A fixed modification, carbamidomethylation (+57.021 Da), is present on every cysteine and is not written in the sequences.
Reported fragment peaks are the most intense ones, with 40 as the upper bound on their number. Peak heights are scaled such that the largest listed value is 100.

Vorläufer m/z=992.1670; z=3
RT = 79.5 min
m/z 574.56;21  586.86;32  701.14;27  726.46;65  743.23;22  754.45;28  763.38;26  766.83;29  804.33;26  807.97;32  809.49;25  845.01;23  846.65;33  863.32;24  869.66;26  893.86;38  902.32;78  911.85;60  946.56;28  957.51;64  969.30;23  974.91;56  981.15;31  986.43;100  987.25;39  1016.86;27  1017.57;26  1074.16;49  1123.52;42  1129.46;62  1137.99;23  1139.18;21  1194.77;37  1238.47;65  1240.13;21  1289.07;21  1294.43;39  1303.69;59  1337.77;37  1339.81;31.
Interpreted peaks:
- y9+, 1123.52
- y10+ +D, 1238.47
- y11+ +V, 1337.77
- y14++ +GVL, 804.33
- y16++ +PV, 902.32
- y18++ +TQ, 1016.86
- y19++ +D, 1074.16
- y20++ +Q, 1137.99
- y21++ +L, 1194.77
- b10++, 586.86
- b14++, 763.38
- y8-NH3+, 946.56
- prec-H2O+++, 986.43
Likeliest peptide: ELKESLQDTQPVGVLVDCCKTLDQAK
Match probability: 90%
Alternative assignments: n/a
Mods: only the fixed ones; Calculated monoisotopic mass: 2973.4787 Da; Bonds covered: 10 of 25; Organism: Homo sapiens

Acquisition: The sample analysed here came from Homo sapiens. Sample details: strain: Huh7; material: cell lysate; treatment: immunoprecipitation with anti-PC4 antibody; extract: anti-PC4 immunoprecipitate. Proteins were cut into peptides with trypsin. Instrument: Orbitrap Fusion; fragmentation: HCD. Fragment tolerance: 0.5 m/z.